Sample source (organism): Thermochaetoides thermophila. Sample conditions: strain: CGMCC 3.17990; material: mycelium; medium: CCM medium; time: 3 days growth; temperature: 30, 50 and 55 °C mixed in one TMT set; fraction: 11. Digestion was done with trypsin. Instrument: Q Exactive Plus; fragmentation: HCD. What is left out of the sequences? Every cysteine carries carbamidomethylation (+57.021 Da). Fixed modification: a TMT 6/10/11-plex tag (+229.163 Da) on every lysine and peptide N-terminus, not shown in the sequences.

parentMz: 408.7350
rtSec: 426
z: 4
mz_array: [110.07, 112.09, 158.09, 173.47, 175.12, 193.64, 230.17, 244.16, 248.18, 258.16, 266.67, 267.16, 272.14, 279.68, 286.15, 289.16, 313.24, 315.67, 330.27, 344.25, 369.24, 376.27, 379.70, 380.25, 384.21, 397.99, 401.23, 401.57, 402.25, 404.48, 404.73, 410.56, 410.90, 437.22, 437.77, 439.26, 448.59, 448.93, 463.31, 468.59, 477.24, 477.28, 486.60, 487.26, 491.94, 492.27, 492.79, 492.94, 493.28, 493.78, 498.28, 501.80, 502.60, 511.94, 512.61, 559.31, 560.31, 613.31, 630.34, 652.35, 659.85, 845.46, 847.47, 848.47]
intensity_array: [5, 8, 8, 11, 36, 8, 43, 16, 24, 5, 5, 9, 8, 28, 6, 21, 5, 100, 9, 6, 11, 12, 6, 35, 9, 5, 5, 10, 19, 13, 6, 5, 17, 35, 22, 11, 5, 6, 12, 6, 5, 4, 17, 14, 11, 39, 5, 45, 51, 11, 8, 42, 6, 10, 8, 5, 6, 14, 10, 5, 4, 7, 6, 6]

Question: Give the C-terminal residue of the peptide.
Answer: That is arginine (R).

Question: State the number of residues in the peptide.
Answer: Length: 9 residues.

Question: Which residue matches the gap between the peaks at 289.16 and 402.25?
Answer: The spacing comes out at 113.09. That corresponds to leucine or isoleucine (L/I), residue mass 113.08.

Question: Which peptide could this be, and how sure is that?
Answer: REDQDKINR
ID confidence: secure
Lower-ranked matches: none in contention

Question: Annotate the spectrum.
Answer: 112.09 is immonium R-17, 158.09 is y1-17, 175.12 is y1, 193.64 is b1^2, 230.17 is cleaved tag, 258.16 is b2^2, 272.14 is y2-17, 289.16 is y2, 315.67 is b3^2, 379.70 is b4^2, 380.25 is y4^2, 402.25 is y3, 404.48 is parent-17^4, 404.73 is parent-17^4 iso1, 410.90 is b6^3, 437.22 is b5^2, 437.77 is y5^2, 448.59 is b7^3, 448.93 is b7^3 iso1, 486.60 is b8^3, 492.79 is y6-18^2, 498.28 is b2-17, 501.80 is y6^2, 559.31 is y7^2, 613.31 is b3-17, 630.34 is b3